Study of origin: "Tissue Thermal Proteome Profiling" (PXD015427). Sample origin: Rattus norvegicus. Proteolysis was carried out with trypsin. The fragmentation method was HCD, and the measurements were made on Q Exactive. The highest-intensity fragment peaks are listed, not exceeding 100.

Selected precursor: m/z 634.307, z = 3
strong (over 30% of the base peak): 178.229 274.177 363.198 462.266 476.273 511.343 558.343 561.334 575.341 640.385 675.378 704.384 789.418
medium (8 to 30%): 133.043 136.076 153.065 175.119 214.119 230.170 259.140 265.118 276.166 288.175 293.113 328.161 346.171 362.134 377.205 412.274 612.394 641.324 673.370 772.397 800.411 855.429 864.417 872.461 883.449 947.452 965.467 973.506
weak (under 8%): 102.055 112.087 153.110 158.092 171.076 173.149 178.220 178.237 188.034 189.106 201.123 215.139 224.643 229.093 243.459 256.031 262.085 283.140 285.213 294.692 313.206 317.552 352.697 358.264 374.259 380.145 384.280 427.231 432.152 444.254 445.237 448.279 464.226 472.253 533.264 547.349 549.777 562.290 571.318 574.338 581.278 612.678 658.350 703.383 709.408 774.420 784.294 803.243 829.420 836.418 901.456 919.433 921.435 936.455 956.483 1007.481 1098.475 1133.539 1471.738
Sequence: [TMT6plex]-M[Oxidation]VVEC[Carbamidomethyl]TM[Oxidation]NNVVSTR - confident, 99%
Modified residues: a TMT 6/10/11-plex tag on the N-terminus, oxidation on M1, carbamidomethylation on C5 and oxidation on M7; Chemical formula: C73[13C]4H134N21[15N]O27S3; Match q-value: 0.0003; Species: Rattus norvegicus; Stretches of unproven order: none
Explained peaks: imm. E 102.055, imm. R-NH3 112.087, imm. C(cam) 133.043, y1-NH3 158.092, y1 175.119, int(NV) 214.119, int(NN) 229.093, whole tag 230.170, y2-NH3 259.140, int(C[Carbamidomethyl]T) 262.085, y2 276.166, int(NNV) 328.161, y3-NH3 346.171, y3 363.198, b1 377.205, b2-CH4SO 412.274, int(NNVV) 427.231, y4-H2O 444.254, y4-NH3 445.237, a2 448.279, y4 462.266, b2 476.273, b3-CH4SO 511.343, a3 547.349, y5 561.334, b3 575.341, b4-CH4SO 640.385, y6-NH3 658.350, y6 675.378, b4 704.384, y7-NH3 772.397, y7 789.418, b5-CH4SO 800.411, a5 836.418, b5 864.417, y8-CH4SO 872.461, y8-NH3 919.433, y8 936.455, b6-H2O 947.452, b6 965.467, y9-CH4SO 973.506, y10-CH4SO 1133.539